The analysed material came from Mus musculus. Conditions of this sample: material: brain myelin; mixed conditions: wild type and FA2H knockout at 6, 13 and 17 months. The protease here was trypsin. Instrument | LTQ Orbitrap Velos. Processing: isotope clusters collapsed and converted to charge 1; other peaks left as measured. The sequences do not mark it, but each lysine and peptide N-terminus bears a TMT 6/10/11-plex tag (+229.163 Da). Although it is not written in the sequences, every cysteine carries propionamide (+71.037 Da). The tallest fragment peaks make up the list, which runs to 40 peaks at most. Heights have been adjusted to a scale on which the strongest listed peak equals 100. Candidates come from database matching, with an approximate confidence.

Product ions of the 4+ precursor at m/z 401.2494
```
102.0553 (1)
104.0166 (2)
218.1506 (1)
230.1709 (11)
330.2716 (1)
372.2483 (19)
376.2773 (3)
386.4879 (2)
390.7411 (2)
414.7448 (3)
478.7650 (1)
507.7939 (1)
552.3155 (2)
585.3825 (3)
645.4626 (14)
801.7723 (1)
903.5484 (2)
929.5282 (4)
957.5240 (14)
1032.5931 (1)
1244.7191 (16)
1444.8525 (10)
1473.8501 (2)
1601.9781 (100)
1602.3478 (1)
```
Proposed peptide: LRAEEELRK 0.99
Modifications: only the fixed ones
Chemical formula: C64[13C]8H126N18[15N]2O20
Theoretical neutral mass: 1600.9666 Da
Precursor error: +1.2 ppm
Intensity explained: 71%
Cleavages seen: 6 of 8
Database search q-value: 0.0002
Species: Mus musculus
Fragment matches:
ion	m/z
immonium E	102.06
whole tag	230.17
y1	376.28
b5++	414.74
y6-H2O++	507.79
y7++	552.32
y3	645.46
y5	903.55
a6	929.53
b6	957.52
y6	1032.59
prec	1601.98